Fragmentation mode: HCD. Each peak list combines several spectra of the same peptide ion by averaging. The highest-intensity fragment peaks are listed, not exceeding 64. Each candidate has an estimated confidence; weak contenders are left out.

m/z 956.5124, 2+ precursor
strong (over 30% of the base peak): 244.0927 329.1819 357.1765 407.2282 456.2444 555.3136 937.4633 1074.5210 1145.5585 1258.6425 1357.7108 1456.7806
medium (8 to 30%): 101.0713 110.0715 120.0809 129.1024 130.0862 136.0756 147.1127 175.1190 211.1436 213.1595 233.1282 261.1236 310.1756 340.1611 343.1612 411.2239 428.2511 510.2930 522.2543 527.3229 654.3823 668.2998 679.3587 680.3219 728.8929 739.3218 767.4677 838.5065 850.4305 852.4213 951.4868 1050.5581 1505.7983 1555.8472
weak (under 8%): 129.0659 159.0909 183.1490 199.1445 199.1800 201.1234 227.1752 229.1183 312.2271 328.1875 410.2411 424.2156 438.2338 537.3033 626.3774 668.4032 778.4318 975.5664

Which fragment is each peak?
[(147.11, "y1"), (310.18, "y2"), (407.23, "y3"), (522.25, "y4"), (680.32, "y6"), (850.43, "y8"), (937.46, "y9"), (1074.52, "y10"), (1145.56, "y11"), (1258.64, "y12"), (1357.71, "y13"), (679.36, "y13^2"), (1456.78, "y14"), (728.89, "y14^2"), (1555.85, "y15"), (778.43, "y15^2"), (129.07, "b2"), (357.18, "b4"), (456.24, "b5"), (555.31, "b6"), (654.38, "b7"), (767.47, "b8"), (838.51, "b9"), (975.57, "b10"), (1505.80, "b16"), (129.10, "y1-18"), (130.09, "y1-17"), (438.23, "b5-18"), (537.30, "b6-18"), (101.07, "a2"), (329.18, "a4"), (428.25, "a5"), (527.32, "a6"), (199.14, "int. VV"), (201.12, "int. LS"), (213.16, "int. VL"), (229.12, "int. D[+14.0157]V"), (233.13, "int. PY-28"), (261.12, "int. PY"), (312.23, "int. VVL"), (328.19, "int. D[+14.0157]VV"), (110.07, "immonium H"), (136.08, "immonium Y")]

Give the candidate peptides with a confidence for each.
GAD[+14.0157]VVVVLAHSGLSADPYK, probability 0.99

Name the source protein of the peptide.
2',3'-cyclic-nucleotide 2'-phosphodiesterase/3'-nucleotidase (cpdB, P08331), residues 216 to 234.